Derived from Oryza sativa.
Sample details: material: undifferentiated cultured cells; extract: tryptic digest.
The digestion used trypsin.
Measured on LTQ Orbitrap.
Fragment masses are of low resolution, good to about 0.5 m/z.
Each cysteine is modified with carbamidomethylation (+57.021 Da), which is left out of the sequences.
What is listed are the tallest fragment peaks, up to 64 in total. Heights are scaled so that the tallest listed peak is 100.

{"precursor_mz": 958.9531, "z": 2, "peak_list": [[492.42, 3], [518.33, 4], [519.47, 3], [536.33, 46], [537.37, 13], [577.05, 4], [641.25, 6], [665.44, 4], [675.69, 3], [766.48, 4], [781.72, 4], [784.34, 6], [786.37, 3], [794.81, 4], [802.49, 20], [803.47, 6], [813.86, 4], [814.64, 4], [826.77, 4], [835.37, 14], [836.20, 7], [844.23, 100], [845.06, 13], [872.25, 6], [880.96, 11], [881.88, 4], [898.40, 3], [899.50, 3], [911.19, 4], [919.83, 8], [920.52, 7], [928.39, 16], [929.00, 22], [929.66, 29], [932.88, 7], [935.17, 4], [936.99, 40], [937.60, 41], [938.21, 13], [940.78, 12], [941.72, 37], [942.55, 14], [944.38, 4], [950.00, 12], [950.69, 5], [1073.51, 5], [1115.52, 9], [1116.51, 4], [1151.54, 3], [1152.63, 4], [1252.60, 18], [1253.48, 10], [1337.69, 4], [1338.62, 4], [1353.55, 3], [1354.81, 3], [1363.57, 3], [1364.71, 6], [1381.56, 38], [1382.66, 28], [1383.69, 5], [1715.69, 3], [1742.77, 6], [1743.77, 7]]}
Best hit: TEVGYSQGHRHEPTYR, 99%
PTMs: none; Theoretical neutral mass: 1915.8925 Da; Share of listed intensity explained: 47%; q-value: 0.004; From protein: Peptide methionine sulfoxide reductase A2-1 (MSRA2-1, Q7XUP7); Taxon: Oryza sativa; Measured neutral mass: 1915.892 Da; Order not shown by the fragments: T1-E2, V3-Q7, G8-R10, P13-Y15
Matched peaks: y4-H2O (518.33), y4 (536.33), y4 iso1 (537.37), y9²⁺ (577.05), y5 (665.44), y6-H2O (784.34), y6 (802.49), y6 iso1 (803.47), y14²⁺ (844.23), precursor-H2O²⁺ (950.00), b10 (1115.52), b10 iso1 (1116.51), y9 (1152.63), b11 (1252.60), b11 iso1 (1253.48), b12-H2O (1363.57), b12-NH3 (1364.71), b12 (1381.56), b12 iso1 (1382.66), b15 (1742.77), b15 iso1 (1743.77)